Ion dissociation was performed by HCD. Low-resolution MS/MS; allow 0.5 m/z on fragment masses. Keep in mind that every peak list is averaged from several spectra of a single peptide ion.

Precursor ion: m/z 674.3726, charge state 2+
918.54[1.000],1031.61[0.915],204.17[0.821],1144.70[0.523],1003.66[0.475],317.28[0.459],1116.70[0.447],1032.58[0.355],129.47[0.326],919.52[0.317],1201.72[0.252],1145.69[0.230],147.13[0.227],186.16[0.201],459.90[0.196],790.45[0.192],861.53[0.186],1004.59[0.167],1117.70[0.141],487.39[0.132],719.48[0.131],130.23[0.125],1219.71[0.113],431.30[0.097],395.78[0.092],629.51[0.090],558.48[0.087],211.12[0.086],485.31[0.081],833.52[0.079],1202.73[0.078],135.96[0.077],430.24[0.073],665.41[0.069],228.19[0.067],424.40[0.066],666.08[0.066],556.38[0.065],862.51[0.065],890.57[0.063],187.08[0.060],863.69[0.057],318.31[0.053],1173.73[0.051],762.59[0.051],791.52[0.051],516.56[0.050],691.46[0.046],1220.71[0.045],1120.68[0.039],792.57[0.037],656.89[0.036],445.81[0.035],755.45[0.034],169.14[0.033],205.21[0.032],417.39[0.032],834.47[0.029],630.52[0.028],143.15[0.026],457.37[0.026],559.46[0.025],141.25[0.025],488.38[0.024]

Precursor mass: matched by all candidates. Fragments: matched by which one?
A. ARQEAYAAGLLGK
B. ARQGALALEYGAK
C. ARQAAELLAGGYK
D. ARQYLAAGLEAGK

A, namely ARQEAYAAGLLGK. Matched b and y ions per candidate: 24 for A, 4 for B, 5 for C and 6 for D.

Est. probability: 99%
Fragment matches: 147.13 [y1+] | 186.16 [y2-H2O+] | 204.17 [y2+] | 211.12 [b2-NH3+] | 228.19 [b2+] | 317.28 [y3+] | 395.78 [b7++] | 430.24 [y4+] | 431.30 [b8++] | 457.37 [a4+] | 459.90 [b9++] | 485.31 [b4+] | 487.39 [y5+] | 488.38 [y5+ isotope] | 556.38 [b5+] | 558.48 [y6+] | 559.46 [y6+ isotope] | 629.51 [y7+] | 630.52 [y7+ isotope] | 665.41 [prec-H2O++] | 691.46 [a6+] | 719.48 [b6+] | 790.45 [b7+] | 791.52 [b7+ isotope] | 833.52 [a8+] | 861.53 [b8+] | 862.51 [b8+ isotope] | 890.57 [a9+] | 918.54 [b9+] | 919.52 [b9+ isotope] | 1003.66 [a10+] | 1031.61 [b10+] | 1032.58 [b10+ isotope] | 1116.70 [a11+] | 1120.68 [y11+] | 1144.70 [b11+] | 1145.69 [b11+ isotope] | 1173.73 [a12+] | 1201.72 [b12+] | 1202.73 [b12+ isotope]